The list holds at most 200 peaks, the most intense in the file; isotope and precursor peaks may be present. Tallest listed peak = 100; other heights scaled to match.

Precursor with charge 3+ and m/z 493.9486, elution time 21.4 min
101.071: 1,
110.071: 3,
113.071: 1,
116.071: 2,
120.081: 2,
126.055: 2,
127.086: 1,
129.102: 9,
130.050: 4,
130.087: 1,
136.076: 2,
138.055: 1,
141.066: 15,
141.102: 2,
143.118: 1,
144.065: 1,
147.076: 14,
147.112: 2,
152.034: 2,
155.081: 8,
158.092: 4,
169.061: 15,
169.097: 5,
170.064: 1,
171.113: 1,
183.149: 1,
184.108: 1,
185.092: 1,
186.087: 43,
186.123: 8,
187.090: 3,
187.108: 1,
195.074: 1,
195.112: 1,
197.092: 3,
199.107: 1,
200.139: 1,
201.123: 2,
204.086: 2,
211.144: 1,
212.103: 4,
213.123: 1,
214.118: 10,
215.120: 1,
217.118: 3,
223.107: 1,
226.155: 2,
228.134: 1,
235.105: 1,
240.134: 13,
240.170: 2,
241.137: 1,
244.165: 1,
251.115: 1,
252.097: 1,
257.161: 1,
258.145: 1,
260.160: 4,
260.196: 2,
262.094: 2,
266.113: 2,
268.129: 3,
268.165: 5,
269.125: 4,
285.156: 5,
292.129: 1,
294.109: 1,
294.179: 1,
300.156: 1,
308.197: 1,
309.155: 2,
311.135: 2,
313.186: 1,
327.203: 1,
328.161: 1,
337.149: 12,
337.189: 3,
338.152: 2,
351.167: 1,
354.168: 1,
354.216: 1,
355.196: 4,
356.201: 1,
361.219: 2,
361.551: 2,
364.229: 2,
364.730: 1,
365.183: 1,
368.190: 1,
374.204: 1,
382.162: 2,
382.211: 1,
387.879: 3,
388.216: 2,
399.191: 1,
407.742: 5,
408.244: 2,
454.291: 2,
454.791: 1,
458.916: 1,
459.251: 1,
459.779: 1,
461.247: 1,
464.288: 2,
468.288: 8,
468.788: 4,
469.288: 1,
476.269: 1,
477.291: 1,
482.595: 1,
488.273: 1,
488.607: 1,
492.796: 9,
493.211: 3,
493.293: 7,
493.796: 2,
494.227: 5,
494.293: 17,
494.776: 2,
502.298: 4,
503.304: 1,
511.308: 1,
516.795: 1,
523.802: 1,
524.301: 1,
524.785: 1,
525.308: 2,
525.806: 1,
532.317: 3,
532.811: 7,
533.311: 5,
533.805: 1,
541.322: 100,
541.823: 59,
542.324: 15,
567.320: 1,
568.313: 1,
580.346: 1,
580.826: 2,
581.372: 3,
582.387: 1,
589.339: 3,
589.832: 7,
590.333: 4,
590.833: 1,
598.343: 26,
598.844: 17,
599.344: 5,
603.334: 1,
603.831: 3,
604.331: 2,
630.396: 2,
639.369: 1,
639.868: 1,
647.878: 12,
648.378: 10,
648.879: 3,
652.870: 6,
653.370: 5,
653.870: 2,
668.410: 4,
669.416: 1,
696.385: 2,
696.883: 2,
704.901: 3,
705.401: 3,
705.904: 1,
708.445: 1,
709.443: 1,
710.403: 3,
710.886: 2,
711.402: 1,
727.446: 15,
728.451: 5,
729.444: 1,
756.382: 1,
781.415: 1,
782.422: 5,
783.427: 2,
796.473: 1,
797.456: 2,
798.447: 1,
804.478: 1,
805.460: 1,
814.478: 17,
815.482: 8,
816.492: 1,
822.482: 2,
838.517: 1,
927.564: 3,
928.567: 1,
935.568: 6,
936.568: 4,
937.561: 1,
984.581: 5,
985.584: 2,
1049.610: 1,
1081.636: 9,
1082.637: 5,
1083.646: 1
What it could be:
* ANVNPGISPKKNLQ, probability 99%
Modified residues: none
Calculated monoisotopic mass: 1478.8205 Da
Explained intensity: 68%
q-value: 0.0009
Observed mass: 1478.824 Da
Fragment ions: 101.071 [imm Q], 127.086 [PG-CO internal], 130.050 [y1-NH3+], 143.118 [GI-CO internal], 147.076 [y1+], 155.081 [PG internal], 158.092 [a2+], 169.061 [b2-NH3+], 170.064 [b2-NH3+ iso1], 171.113 [GI internal], 184.108 [NP-CO internal], 185.092 [SP internal], 186.087 [b2+], 186.123 [NV-CO internal], 187.090 [b2+ iso1], 200.139 [NL-CO internal], 201.123 [IS internal], 212.103 [NP internal], 214.118 [NV internal], 215.120 [NV internal iso1], 226.155 [PK internal], 228.134 [NL internal], 240.134 [GIS-H2O internal], 241.137 [GIS-H2O internal iso1], 257.161 [a3+], 258.145 [GIS internal], 260.160 [y2+], 268.129 [b3-NH3+], 268.165 [PGI internal], 269.125 [NPG internal], 285.156 [b3+], 313.186 [SPK internal], 328.161 [NVN internal], 355.196 [PGIS internal], 356.201 [PGIS internal iso1], 364.229 [y6++], 364.730 [y6++ iso1], 368.190 [VNPG internal], 374.204 [y3+], 382.211 [NPGI internal], 407.742 [y7++], 408.244 [y7++ iso1], 464.288 [y8++], 488.273 [prec-NH3+++], 488.607 [prec-NH3+++ iso1], 502.298 [y4+], 503.304 [y4+ iso1], 532.317 [y10-H2O++], 532.811 [y10-NH3++], 533.311 [y10-NH3++ iso1], 541.322 [y10++], 541.823 [y10++ iso1], 542.324 [y10++ iso2], 580.346 [PGISPK internal], 589.339 [y11-H2O++], 589.832 [y11-NH3++], 590.333 [y11-NH3++ iso1], 590.833 [y11-NH3++ iso2], 598.343 [y11++], 598.844 [y11++ iso1], 599.344 [y11++ iso2], 630.396 [y5+], 639.369 [y12-NH3++], 639.868 [y12-NH3++ iso1], 647.878 [y12++], 648.378 [y12++ iso1], 648.879 [y12++ iso2], 696.385 [y13-NH3++], 696.883 [y13-NH3++ iso1], 704.901 [y13++], 705.401 [y13++ iso1], 705.904 [y13++ iso2], 727.446 [y6+], 728.451 [y6+ iso1], 796.473 [y7-H2O+], 797.456 [y7-NH3+], 814.478 [y7+], 815.482 [y7+ iso1], 816.492 [y7+ iso2], 927.564 [y8+], 928.567 [y8+ iso1], 984.581 [y9+], 985.584 [y9+ iso1], 1081.636 [y10+], 1082.637 [y10+ iso1], 1083.646 [y10+ iso2]

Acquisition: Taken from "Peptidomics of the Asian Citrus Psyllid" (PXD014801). The origin of the sample is Diaphorina citri. These peptides were analyzed without prior protease digestion. Note that the instrument was Orbitrap Fusion Lumos.